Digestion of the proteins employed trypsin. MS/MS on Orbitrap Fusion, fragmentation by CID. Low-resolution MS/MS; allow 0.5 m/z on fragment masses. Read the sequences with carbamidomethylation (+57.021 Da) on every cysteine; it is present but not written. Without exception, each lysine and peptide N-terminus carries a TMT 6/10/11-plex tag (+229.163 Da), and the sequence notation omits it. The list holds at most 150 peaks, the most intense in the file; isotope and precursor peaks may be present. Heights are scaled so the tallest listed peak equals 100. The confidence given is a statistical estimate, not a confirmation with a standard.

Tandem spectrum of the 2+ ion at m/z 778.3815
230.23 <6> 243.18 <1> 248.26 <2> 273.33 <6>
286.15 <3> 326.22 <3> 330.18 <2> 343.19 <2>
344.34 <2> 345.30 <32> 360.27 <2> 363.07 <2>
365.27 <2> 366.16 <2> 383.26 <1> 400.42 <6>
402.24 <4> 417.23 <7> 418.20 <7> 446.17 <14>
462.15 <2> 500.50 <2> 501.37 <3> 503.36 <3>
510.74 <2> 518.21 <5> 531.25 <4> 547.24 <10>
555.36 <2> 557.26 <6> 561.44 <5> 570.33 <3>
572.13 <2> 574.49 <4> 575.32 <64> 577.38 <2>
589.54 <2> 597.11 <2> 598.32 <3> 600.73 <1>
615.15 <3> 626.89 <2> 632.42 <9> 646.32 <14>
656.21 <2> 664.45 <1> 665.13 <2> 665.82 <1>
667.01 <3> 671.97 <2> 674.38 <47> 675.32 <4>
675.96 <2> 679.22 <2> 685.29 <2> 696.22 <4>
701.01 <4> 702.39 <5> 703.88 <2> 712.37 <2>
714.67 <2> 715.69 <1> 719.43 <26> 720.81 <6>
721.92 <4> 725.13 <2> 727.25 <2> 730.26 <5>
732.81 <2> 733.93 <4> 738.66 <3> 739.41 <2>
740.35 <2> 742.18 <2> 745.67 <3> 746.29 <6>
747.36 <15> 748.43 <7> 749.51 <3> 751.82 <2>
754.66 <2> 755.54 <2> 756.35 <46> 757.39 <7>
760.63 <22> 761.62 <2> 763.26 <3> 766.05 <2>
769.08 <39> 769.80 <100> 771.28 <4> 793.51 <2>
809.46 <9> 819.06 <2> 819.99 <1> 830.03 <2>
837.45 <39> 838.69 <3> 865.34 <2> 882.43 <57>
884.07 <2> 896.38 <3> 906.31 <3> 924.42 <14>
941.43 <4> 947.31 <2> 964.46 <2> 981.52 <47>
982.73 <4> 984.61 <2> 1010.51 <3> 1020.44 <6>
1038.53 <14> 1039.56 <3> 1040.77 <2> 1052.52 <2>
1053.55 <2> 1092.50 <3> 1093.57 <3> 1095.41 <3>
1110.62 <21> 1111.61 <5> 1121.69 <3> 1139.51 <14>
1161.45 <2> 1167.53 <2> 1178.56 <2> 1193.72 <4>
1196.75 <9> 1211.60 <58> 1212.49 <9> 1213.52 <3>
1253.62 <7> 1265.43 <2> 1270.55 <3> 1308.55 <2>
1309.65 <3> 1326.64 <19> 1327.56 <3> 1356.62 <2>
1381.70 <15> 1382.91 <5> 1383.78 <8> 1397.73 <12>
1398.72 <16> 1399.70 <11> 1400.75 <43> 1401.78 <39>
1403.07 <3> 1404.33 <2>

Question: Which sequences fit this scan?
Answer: DTEVYSNTGGQR (high)

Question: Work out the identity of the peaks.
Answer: y2-NH3 (286.15); b1 (345.30); y4 (417.23); a2 (418.20); b2 (446.17); y5-NH3 (501.37); y5 (518.21); a3 (547.24); b3-H2O (557.26); b3 (575.32); y6 (632.42); a4 (646.32); b4 (674.38); b4 isotope (675.32); y7-NH3 (702.39); y7 (719.43); p-H2O++ (769.80); a5 (809.46); b5 (837.45); y8 (882.43); b6 (924.42); y9 (981.52); a7 (1010.51); b7-H2O (1020.44); b7 (1038.53); b7 isotope (1039.56); y10-H2O (1092.50); y10 (1110.62); b8 (1139.51); b9-H2O (1178.56); b9 (1196.75); y11 (1211.60); y11 isotope (1212.49); b10 (1253.62); b11 (1381.70)

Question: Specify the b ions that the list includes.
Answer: b1, b2, b3, b4, b5, b6, b7, b8, b9, b10 and b11.

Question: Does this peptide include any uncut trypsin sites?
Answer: No missed sites.

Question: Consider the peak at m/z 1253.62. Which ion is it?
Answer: m/z 1253.62 is assigned as b10, that is, the first 10 residues (DTEVYSNTGG), charge 1+.

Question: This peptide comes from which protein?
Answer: Pyruvate:ferredoxin oxidoreductase (PAPYR_7655, A0ABQ8UEZ8), residues 1019 to 1030; number of other genes with the same peptide: 2.